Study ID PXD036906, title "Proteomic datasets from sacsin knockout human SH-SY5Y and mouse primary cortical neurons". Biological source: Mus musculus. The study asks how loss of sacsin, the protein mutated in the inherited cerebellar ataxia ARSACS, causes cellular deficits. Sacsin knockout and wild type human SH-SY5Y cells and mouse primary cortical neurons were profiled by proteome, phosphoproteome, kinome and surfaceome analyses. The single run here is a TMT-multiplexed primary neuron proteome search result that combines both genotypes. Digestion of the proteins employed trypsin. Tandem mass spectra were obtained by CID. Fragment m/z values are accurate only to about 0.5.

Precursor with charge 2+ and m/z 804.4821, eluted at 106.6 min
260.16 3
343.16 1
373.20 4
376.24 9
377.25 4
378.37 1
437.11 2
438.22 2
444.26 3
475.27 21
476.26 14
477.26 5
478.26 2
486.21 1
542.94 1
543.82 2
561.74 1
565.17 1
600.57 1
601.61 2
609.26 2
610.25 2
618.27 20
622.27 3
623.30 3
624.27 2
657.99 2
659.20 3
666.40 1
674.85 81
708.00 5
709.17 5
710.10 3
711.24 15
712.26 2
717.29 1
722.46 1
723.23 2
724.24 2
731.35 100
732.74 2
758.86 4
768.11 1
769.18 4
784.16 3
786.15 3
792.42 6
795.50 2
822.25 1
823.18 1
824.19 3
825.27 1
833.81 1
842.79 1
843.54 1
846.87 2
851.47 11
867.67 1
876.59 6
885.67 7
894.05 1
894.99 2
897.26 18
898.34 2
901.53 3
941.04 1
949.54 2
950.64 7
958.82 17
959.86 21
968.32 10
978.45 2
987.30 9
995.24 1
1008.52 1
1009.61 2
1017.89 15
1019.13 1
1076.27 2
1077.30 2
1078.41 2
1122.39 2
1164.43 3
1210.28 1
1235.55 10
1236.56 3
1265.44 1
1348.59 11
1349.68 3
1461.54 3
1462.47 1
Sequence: [TMT6plex]-ITPENLPQILLQ [probable, 85%] or another sequence or form [outside chance, 15%]
Modified residues: a TMT 6/10/11-plex tag on the N-terminus; Chemical formula: C71[13C]4H127N16[15N]O21; Explained intensity: 16%; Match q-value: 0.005; Precursor neutral mass: 1606.950 Da; Residues the ladder does not order: I1-T2, P3-N5, P7-Q8
Ions assigned: y(2) 260.16 | y(3) 373.20 | y(6) 711.24 | y(7) 824.19 | y(10) 1164.43 | b(2) 444.26 | b(5) 784.16 | b(6) 897.26 | b(8) 1122.39 | b(9) 1235.55 | b(10) 1348.59 | b(11) 1461.54 | prec-18^2 795.50 | y(6) 13C 712.26 | y(7) 13C 825.27 | b(6) 13C 898.34 | b(9) 13C 1236.56 | b(10) 13C 1349.68 | b(11) 13C 1462.47